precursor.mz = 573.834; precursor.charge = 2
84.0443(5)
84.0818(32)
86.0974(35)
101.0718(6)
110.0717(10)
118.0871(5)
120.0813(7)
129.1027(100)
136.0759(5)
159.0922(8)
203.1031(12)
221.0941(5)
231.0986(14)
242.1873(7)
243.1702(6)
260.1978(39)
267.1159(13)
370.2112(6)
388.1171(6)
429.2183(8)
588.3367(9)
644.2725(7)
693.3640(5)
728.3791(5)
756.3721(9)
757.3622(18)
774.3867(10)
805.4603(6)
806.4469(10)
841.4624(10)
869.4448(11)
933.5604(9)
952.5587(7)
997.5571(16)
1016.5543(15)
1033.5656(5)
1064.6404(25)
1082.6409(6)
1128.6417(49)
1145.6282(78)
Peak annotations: y2 260.1978, b6 774.3867, y2-H2O 242.1873, y2-NH3 243.1702, b3-NH3 388.1171, b5-NH3 644.2725, b6-H2O 756.3721, b6-NH3 757.3622, b7-H2O 869.4448, b8-H2O 997.5571, a1 101.0718, imm(E-H2O) 84.0443, imm(K-NH3) 84.0818, imm(L/I) 86.0974
Best match: QEM(+15.99)KQIIKI [probable, 90%]
Mods: oxidation on M3
Elemental formula: C50H91N13O15S
Monoisotopic mass: 1145.6478 Da
Cleavages seen: 2 of 8
Protein match: RuvB-like 1 (RUVBL1, Q9Y265)
Species: Homo sapiens
Measured neutral mass: 1145.653 Da

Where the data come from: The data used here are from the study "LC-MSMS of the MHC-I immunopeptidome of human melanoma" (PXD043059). In terms of species, the sample is from Homo sapiens. Sample details: extract: MHC class I immunoprecipitated peptides. The samples were not digested with a protease. The instrument was orbitrap.